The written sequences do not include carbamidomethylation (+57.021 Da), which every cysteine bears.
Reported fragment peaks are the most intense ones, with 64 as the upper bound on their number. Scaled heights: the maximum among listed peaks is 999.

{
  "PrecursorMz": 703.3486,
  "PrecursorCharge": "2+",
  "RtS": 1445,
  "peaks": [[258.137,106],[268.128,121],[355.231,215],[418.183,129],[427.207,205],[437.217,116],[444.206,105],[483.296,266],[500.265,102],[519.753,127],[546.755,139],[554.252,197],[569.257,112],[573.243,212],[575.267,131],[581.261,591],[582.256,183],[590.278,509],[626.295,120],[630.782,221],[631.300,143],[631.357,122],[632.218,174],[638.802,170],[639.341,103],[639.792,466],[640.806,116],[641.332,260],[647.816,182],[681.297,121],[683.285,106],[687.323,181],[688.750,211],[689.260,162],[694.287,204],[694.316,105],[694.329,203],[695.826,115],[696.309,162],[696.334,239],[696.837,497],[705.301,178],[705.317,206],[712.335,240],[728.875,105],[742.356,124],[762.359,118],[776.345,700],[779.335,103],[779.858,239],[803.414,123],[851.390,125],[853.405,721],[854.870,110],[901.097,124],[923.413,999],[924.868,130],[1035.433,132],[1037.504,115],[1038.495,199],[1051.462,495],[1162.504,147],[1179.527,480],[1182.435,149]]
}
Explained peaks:
y5: 590.278
y6 +D: 705.317
y7 +A: 776.345
y8 +F: 923.413
y9 +Q: 1051.462
y10 +Q: 1179.527
b3 +ILQ: 355.231
b4 +Q: 483.296
y10-NH3: 1162.504
y10-H2O 2+: 581.261
Leading candidate: ILQQFADNDVSR [almost certain, 99%]
Elemental formula: C60H96N18O21
Monoisotopic mass: 1404.6997 Da
Error: -12.2 ppm
Cleavages seen: 6 of 11
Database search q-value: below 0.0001
Order not fixed by the main ion series: N8-R12

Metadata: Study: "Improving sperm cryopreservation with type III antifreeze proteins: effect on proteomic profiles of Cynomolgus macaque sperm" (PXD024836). Recorded for this sample: organism: Macaca fascicularis; material: sperm. Proteolysis: trypsin. Mass spectrometer used: timsTOF Pro.